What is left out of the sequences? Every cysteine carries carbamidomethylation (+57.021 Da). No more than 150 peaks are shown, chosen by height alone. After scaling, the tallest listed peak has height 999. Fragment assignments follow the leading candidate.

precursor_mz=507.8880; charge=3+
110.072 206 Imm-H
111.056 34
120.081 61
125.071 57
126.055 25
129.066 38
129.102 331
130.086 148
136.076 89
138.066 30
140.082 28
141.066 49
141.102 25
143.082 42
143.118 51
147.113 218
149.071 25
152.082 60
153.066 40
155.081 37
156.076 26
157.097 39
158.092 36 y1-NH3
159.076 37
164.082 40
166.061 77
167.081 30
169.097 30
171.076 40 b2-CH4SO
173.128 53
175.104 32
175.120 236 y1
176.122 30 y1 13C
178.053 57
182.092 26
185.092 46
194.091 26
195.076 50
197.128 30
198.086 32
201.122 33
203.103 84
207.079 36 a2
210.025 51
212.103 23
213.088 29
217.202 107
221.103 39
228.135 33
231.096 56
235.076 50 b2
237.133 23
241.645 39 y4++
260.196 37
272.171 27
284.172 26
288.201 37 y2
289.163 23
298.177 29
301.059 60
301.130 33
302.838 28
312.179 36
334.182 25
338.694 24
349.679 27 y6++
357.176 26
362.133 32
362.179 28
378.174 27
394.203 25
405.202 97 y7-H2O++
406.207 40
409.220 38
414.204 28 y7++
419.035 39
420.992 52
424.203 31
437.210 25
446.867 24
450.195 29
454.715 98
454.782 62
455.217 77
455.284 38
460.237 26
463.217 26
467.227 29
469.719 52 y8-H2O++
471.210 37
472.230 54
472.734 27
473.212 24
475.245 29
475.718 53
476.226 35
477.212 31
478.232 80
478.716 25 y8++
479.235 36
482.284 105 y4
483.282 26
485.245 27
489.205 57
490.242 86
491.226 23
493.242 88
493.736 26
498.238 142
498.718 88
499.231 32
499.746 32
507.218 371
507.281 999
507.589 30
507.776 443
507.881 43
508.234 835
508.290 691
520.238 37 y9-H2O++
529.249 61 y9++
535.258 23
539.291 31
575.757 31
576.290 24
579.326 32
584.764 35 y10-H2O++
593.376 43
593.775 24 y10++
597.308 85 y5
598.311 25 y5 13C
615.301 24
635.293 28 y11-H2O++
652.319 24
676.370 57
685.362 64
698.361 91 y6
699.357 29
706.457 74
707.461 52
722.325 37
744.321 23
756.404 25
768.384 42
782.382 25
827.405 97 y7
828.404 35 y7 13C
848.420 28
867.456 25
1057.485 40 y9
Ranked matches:
1. M[Oxidation]STETEETDGHLR, secure, 99%
Theoretical neutral mass: 1520.6413 Da | Precursor error: +0.6 ppm | Explained intensity: 15% | Bonds covered: 10 of 12 | Protein's organism: Mus musculus | Stretches of unproven order: M1-S2, G10-H11

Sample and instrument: Taxonomy: Mus musculus. Sample details: strain: C57BL/6; material: jejunum enterocytes. The proteins underwent trypsin digestion. Fragmentation technique: HCD.